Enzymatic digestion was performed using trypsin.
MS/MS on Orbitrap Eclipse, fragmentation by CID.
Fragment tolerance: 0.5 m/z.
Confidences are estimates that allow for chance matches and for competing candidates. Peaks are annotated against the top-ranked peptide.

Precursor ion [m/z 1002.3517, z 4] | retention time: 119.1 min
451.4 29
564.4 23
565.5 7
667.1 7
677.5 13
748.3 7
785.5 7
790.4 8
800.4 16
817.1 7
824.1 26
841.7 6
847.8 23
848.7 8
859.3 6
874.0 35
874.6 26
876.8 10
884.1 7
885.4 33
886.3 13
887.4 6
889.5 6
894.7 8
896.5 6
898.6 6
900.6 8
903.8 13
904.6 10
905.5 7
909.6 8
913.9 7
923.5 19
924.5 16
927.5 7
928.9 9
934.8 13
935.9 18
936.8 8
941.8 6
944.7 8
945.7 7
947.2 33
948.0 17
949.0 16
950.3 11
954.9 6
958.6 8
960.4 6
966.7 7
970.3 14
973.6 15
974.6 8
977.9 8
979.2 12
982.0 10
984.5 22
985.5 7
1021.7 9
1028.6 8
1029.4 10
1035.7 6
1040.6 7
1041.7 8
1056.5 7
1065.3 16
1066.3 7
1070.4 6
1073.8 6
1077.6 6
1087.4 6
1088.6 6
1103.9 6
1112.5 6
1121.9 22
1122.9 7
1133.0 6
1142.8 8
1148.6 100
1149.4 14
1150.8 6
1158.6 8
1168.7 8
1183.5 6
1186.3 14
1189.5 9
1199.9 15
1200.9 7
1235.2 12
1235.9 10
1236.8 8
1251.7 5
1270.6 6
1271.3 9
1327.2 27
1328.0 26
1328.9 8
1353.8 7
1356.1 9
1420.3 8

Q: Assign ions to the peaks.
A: y1 = 451.4, y2 = 564.4, y3 = 677.5, y5 = 934.8, y6 = 1021.7, y7 = 1168.7, y10 = 1353.8, y23 3+ = 979.2, b6 = 944.7, b14 2+ = 1065.3, b17 2+ = 1199.9, b18 2+ = 1235.2, b20 2+ = 1327.2, b21 2+ = 1356.1, b23 2+ = 1420.3, b6-NH3 = 927.5, b10 2+ or y15-H2O 2+ = 874.0, b15 2+ or y20-H2O 2+ = 1121.9, y2 iso1 = 565.5

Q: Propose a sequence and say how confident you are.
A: [+304.2071]-NLEAIVQEIK[+304.2071]PTALIGVAAIGGAFSEQILK[+304.2071] (confidence 0.99)

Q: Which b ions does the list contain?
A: b6, b14, b17, b18, b20, b21 and b23.

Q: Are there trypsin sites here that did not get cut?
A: Count: 0.

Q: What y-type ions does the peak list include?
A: y1, y2, y3, y5, y6, y7, y10 and y23.